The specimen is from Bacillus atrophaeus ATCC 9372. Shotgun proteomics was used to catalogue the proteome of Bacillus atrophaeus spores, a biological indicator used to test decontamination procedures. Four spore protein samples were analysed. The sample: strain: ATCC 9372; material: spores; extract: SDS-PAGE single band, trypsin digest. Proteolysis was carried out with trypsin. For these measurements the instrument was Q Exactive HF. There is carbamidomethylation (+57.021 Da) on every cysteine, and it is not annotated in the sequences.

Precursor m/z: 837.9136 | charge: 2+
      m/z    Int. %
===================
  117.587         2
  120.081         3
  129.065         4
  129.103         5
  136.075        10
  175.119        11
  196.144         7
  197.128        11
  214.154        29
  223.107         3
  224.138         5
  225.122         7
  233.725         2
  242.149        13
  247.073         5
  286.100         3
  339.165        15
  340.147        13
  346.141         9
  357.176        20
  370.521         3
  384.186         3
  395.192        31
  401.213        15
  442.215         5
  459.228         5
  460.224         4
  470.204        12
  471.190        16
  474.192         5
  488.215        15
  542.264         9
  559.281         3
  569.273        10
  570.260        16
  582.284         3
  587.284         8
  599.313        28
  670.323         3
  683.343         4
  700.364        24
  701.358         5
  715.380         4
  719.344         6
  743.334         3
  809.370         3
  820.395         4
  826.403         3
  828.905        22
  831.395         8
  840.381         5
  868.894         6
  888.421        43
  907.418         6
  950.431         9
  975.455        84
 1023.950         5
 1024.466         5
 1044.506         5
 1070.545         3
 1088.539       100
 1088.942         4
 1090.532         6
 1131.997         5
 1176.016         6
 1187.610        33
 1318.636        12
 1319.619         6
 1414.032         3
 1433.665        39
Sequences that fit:
  QIDMVLSGMTPTPER (almost certain)
Molecular formula: C70H119N19O24S2
Calculated monoisotopic mass: 1673.8117 Da
Intensity explained: 75%
Bonds covered: 11 of 14
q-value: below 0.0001
Protein match: High affinity arginine ABC transporter binding lipoprotein (BATR1942_10300, A0ABM5LZ24)
Residues: 90-104
Protein's organism: Bacillus atrophaeus
Assigned peaks: y1 +R 175.119, y3 +PE 401.213, y5 +PT 599.313, y7 +MT 831.395, y8 +G 888.421, y10 +LS 1088.539, y11 +V 1187.610, y12 +M 1318.636, y13 +D 1433.665, b2 +QI 242.149, b3 +D 357.176, b4 +M 488.215, b5 +V 587.284, b6 +L 700.364, b9 +SGM 975.455, y3-NH3 384.186, y5-NH3 582.284, b2-H2O 224.138, b2-NH3 225.122, b3-H2O 339.165, b3-NH3 340.147, b4-H2O 470.204, b4-NH3 471.190, b5-H2O 569.273, b5-NH3 570.260, b6-NH3 683.343, b8-H2O 826.403, a2 214.154, a4 460.224, p-H2O²⁺ 828.905, int DM 247.073, int DMV 346.141, int IDMV 459.228